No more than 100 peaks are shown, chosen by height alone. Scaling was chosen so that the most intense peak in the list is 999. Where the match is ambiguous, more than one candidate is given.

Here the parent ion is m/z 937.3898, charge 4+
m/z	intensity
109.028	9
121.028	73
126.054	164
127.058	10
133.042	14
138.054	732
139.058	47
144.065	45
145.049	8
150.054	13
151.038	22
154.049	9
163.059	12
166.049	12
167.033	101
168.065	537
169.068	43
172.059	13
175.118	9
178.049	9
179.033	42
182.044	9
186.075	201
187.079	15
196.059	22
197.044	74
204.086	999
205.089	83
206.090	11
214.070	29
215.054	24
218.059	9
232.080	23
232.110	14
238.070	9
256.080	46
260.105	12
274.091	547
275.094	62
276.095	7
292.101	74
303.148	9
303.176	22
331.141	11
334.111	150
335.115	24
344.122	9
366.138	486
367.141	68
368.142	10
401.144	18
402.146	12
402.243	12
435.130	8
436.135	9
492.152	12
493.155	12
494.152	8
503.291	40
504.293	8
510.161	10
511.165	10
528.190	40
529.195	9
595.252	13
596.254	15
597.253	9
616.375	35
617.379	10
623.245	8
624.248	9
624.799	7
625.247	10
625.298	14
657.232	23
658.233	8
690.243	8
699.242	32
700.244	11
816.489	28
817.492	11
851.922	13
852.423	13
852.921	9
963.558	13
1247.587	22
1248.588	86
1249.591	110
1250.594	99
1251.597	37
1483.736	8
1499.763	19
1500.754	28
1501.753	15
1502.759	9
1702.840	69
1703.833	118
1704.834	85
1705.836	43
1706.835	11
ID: C[Carbamidomethyl]VYNFSILTVQR, glycosylated (about 2246 Da of glycan, composition uncertain), taking the precursor as the M+1 isotope peak
Confidence: highly likely, 90%
Precursor neutral mass: 3745.530 Da
Peaks accounted for: a1 = 133.042, ox HexNAc fragment = 138.054, ox HexNAc fragment iso1 = 139.058, ox HexNAc fragment = 144.065, ox HexNAc-2H2O = 168.065, ox HexNAc-2H2O iso1 = 169.068, ox HexNAc-H2O = 186.075, ox HexNAc-H2O iso1 = 187.079, ox HexNAc = 204.086, ox HexNAc iso1 = 205.089, ox HexNAc iso2 = 206.090, a2 = 232.110, b2 = 260.105, ox NeuAc-H2O = 274.091, ox NeuAc-H2O iso1 = 275.094, ox NeuAc-H2O iso2 = 276.095, ox NeuAc = 292.101, y2 = 303.176, ox HexHexNAc = 366.138, ox HexHexNAc iso1 = 367.141, ox HexHexNAc iso2 = 368.142, y3 = 402.243, y4 = 503.291, y4 iso1 = 504.293, ox Hex2HexNAc = 528.190, ox Hex2HexNAc iso1 = 529.195, y5 = 616.375, y5 iso1 = 617.379, ox HexHexNAcNeuAc = 657.232, ox HexHexNAcNeuAc iso1 = 658.233, y7 = 816.489, y7 iso1 = 817.492, Y1²⁺ = 851.922, Y1²⁺ iso1 = 852.423, Y1²⁺ iso2 = 852.921, y8 = 963.558, Y0 = 1499.763, Y0 iso1 = 1500.754, Y0 iso2 = 1501.753, Y0 iso3 = 1502.759, Y1 = 1702.840, Y1 iso1 = 1703.833, Y1 iso2 = 1704.834, Y1 iso3 = 1705.836

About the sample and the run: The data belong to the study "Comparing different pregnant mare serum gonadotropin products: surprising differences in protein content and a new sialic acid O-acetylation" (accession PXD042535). The origin of the sample is Equus caballus. The sample: material: pregnant mare serum gonadotropin product; product: company B. Proteins were proteolysed with trypsin. The experiment used Q Exactive as its mass spectrometer.